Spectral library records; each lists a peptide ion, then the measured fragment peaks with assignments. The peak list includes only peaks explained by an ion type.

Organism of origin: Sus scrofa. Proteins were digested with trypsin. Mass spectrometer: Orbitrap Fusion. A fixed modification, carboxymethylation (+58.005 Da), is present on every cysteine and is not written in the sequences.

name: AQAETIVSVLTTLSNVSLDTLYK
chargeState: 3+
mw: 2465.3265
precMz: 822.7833
mz: [183.077,200.104,310.178,524.312,596.307,639.334,713.380,752.416,782.406,839.458,881.479,938.523,1052.561,1122.576,1139.601,1252.678,1353.741,1454.793]
intensity: [33,48,28,28,19,17,16,19,22,92,24,25,43,18,100,16,29,25]
ann: ["b2-NH3","b2","y2","y4","b6-H2O","y5","b7","y6","b8-H2O","y7","b9-H2O","y8","y9","y10-NH3","y10","y11","y12","y13"]
Estimated confidence: confident

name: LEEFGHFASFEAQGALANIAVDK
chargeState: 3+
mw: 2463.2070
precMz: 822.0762
mz: [200.103,215.139,243.135,257.126,262.141,277.120,299.173,361.210,370.210,432.248,541.307,545.333,647.793,659.376,713.334,730.414,775.854,776.350,843.498,860.397,914.533,931.436,971.555,1000.457,1018.469,1082.587,1099.613,1147.525,1165.533,1170.647,1294.580,1365.618]
intensity: [11,19,17,6,19,8,13,13,9,26,14,8,11,29,9,59,14,21,50,13,29,23,100,13,20,19,15,14,16,12,31,28]
ann: ["internal AQ","a2","b2","internal AQG","y2","internal EF","internal LAN","y3","internal QGAL","y4","y11-H2O 2+","y5","b11 2+","y6","b6","y7","b14 2+","b14 2+ 13C","y8","b7","y9","b8","y10","b9-H2O","b9","y11-NH3","y11","b10-H2O","b10","y12","b11","b12"]
Estimated confidence: confident

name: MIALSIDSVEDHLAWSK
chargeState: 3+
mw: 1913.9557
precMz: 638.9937
mz: [157.134,173.129,185.130,201.125,217.138,234.146,245.133,254.153,272.162,316.170,420.228,491.263,643.810,700.344,726.381,741.416,743.870,800.407,856.436,985.481,1171.582,1286.605]
intensity: [14,19,8,12,100,12,23,9,14,15,8,10,9,8,9,21,20,12,10,19,15,28]
ann: ["internal IA-CO","internal LS-CO","internal IA","internal LS","a2","y2","b2","internal ALS-H2O","internal ALS","b3","y3","y4","y11 2+","y12 2+","b7-H2O","y6","y13 2+","y14 2+","y7","y8","y10","y11"]
Estimated confidence: confident

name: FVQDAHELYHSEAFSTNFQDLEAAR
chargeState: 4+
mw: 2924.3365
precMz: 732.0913
mz: [175.119,219.150,317.195,446.239,559.323,674.351,720.327,726.356,728.834,729.338,764.352,764.852,785.385,802.408,837.884,872.398,922.915,923.423,949.478,980.443,988.943,1103.515]
intensity: [12,16,25,38,40,100,11,14,14,20,49,54,16,45,41,24,11,16,18,21,23,17]
ann: ["y1","a2","y3","y4","y5","y6","b12-NH3 2+","y13-H2O 2+","b12 2+","b12 2+ 13C","b13 2+","b13 2+ 13C","y7-NH3","y7","b14 2+","b15-H2O 2+","b16-H2O 2+","b8-NH3","y8","b17-NH3 2+","b17 2+","b9"]
Estimated confidence: confident

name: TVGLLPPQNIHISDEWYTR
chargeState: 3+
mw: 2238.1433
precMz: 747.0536
mz: [173.129,175.120,201.125,258.146,343.236,353.221,371.232,437.218,466.306,550.305,625.314,687.365,754.357,772.873,829.908,830.409,869.421,869.923,878.432,878.933,934.972,935.471,956.419,1069.498,1206.562,1433.679,1658.793,1659.800]
intensity: [27,3,10,14,8,3,7,4,4,5,4,3,7,3,11,12,4,5,84,100,4,7,9,6,11,3,6,7]
ann: ["a2","y1","b2","b3","a4","b4-H2O","b4","internal PPQN","b5-H2O","internal PPQNI","y4","internal PPQNIH","y5","y12-NH3 2+","y13 2+","y13 2+ 13C","y14-H2O 2+","y14-NH3 2+","y14 2+","y14 2+ 13C","y15 2+","y15 2+ 13C","y7","y8","y9","y11","y13","y13 13C"]
Estimated confidence: confident

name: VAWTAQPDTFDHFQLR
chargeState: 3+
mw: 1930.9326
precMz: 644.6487
mz: [159.093,171.114,173.093,175.120,200.104,213.088,258.126,288.136,288.204,341.163,359.174,416.264,532.274,563.334,589.789,629.310,629.808,638.315,693.338,693.835,700.394,737.863,788.387,815.420,881.437,962.486,1063.537,1178.559,1275.618]
intensity: [71,12,6,14,8,6,6,12,6,13,9,10,14,17,7,10,12,100,21,59,35,13,16,22,7,14,20,11,99]
ann: ["W immonium","b2","internal TA","y1","internal AQ","internal PD","internal AW","internal WT","y2","internal AWT-H2O","internal AWT","y3","y8 2+","y4","y9 2+","y10-H2O 2+","y10-NH3 2+","y10 2+","y11-H2O 2+","y11-NH3 2+","y5","y12 2+","y13 2+","y6","y14 2+","y7","y8","y9","y10"]
Estimated confidence: confident